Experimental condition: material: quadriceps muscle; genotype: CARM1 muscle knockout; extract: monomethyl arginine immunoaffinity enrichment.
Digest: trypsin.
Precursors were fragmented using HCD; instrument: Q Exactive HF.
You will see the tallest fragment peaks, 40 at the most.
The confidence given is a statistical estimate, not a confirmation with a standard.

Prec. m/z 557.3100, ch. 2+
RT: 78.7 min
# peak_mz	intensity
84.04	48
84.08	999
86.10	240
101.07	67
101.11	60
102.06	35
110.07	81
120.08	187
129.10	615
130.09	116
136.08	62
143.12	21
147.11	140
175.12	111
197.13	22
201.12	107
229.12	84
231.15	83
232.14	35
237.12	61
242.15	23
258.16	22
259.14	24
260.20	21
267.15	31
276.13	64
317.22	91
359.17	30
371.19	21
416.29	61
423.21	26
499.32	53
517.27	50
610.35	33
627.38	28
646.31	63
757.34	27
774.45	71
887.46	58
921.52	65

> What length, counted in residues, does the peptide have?
9 residues long.

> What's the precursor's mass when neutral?
Neutral mass = 2 × (m/z − 1.00728) = 1112.605 Da.

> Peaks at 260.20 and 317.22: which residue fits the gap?
It works out to 57.02, which fits glycine (G) (residue mass 57.02).

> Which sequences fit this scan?
KFFQM(ox)VGLK, almost certain, 99%

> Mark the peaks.
84.04 = Q-NH3 immonium, 84.08 = K-NH3 immonium, 86.10 = L/I immonium, 101.07 = Q immonium, 101.11 = a1, 120.08 = F immonium, 129.10 = y1-H2O, 130.09 = y1-NH3, 147.11 = y1, 258.16 = b2-H2O, 259.14 = b2-NH3, 260.20 = y2, 267.15 = b4-H2O²⁺, 317.22 = y3, 416.29 = y4, 499.32 = y5-CH4SO, 627.38 = y6-CH4SO, 774.45 = y7-CH4SO, 921.52 = y8-CH4SO

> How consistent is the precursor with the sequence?
theoretical_mz=557.3099; error=+0.2 ppm.

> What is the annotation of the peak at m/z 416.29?
The ion y4 accounts for m/z 416.29: the last 4 residues (VGLK), charge 1+.

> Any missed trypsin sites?
Missed cleavages: 1; C-terminal to K1.